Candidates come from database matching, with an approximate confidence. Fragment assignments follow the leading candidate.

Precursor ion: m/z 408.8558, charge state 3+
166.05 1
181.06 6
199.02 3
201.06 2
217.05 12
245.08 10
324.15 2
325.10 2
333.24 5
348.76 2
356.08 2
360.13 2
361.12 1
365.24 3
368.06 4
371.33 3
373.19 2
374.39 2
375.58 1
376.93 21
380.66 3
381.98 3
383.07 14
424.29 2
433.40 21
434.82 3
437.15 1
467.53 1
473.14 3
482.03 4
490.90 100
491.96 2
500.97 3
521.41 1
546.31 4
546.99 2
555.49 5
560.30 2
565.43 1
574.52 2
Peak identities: 217.05 = a2, 245.08 = b2, 333.24 = y5(2+), 360.13 = b3, 376.93 = y6(2+), 433.40 = y7(2+), 473.14 = b4, 490.90 = y8(2+), 555.49 = y9(2+)
Possible identities:
* DEDLSSHKFF (very strong)
Calculated mass: 1223.5459 Da
Share of listed intensity explained: 68%
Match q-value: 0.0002
Taxon: Schizosaccharomyces pombe
Precursor neutral mass: 1223.546 Da
Order not fixed by the main ion series: S6-F10

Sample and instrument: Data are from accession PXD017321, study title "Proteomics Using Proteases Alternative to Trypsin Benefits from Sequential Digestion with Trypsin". Sample source (organism): Schizosaccharomyces pombe OY26. Conditions of this sample: strain: oy26; material: whole cell lysate; extract: in-gel digest with AspN. Proteolytic enzyme: Asp-N. Instrument = LTQ Orbitrap Elite; fragmentation = CID. Fragment masses are of low resolution, good to about 0.5 m/z.